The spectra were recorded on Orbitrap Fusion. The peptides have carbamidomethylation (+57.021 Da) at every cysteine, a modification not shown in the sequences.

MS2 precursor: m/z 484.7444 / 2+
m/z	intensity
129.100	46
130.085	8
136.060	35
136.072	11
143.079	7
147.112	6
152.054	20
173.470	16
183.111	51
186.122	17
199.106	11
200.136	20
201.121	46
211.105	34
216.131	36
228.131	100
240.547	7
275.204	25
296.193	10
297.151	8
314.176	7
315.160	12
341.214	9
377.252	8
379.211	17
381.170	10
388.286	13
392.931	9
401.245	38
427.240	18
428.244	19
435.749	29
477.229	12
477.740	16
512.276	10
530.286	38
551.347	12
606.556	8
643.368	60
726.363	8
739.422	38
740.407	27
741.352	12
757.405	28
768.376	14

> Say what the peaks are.
147.112 is y1 +K, 741.352 is y6, 228.131 is b2 +LN, 341.214 is b3 +I, 129.100 is y1-H2O, 130.085 is y1-NH3, 216.131 is y2-H3PO4, 401.245 is y4-H3PO4, 201.121 is y4-H3PO4++, 530.286 is y5-H3PO4, 643.368 is y6-H3PO4, 757.405 is y7-H3PO4, 379.211 is y7-H3PO4++, 211.105 is b2-NH3, 200.136 is a2, 435.749 is p-H3PO4++, 186.122 is int(GK), 428.244 is int(IEGK)

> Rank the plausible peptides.
LNIEGKS(ph)K
Match confidence: 99%

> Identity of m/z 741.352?
The peak at m/z 741.352 belongs to y6, i.e. the last 6 residues (IEGKSK), charge 1+.

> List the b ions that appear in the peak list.
b2 and b3.

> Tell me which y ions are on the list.
y1 and y6.